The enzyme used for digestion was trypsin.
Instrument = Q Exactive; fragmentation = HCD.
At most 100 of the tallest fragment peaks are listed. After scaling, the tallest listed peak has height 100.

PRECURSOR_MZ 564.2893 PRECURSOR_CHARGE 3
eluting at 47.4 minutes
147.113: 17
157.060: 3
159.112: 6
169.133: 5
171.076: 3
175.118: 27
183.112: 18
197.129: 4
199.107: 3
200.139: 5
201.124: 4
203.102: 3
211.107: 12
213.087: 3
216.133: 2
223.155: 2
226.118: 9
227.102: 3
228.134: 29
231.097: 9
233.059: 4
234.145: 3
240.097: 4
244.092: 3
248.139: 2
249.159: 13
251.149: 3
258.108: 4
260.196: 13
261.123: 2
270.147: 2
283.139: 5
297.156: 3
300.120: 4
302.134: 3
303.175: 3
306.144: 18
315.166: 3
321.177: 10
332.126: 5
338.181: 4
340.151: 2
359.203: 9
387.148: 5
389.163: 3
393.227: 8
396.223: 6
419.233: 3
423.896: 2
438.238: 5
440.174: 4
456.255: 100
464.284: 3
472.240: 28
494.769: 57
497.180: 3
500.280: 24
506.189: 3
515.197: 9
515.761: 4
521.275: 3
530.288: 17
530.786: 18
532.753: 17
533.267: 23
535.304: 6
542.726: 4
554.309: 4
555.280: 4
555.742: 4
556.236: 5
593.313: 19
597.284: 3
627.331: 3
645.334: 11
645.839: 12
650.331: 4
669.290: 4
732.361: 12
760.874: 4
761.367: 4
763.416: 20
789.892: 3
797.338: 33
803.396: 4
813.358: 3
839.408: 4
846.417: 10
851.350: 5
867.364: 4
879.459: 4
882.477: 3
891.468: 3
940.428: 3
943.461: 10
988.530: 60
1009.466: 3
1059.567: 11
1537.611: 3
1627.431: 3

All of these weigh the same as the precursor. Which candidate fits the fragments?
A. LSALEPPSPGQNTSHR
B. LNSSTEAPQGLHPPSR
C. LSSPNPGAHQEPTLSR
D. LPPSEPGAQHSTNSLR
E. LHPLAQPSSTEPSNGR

Best fit: B
The matched b and y ions number 2 for A, 14 for B, 2 for C, 1 for D and 2 for E.

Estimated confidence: near certain, 99%
Fragment ions: y1 (175.118), y3 (359.203), y4 (456.255), y5 (593.313), y7 (763.416), y8 (891.468), y9 (988.530), y9(2+) (494.769), y10 (1059.567), y10(2+) (530.288), y12(2+) (645.334), y14(2+) (732.361), b2 (228.134), b3 (315.166), b2-17 (211.107), a2 (200.139), internal TE-28 (203.102), internal TE-18 (213.087), internal LH-28 (223.155), internal PQ (226.118), internal TE (231.097), internal LH (251.149), internal PQG (283.139), internal APQ (297.156), internal TEA (302.134), internal STEA (389.163), internal PQGL (396.223), y10(2+) M+1 (530.786), y12(2+) M+1 (645.839)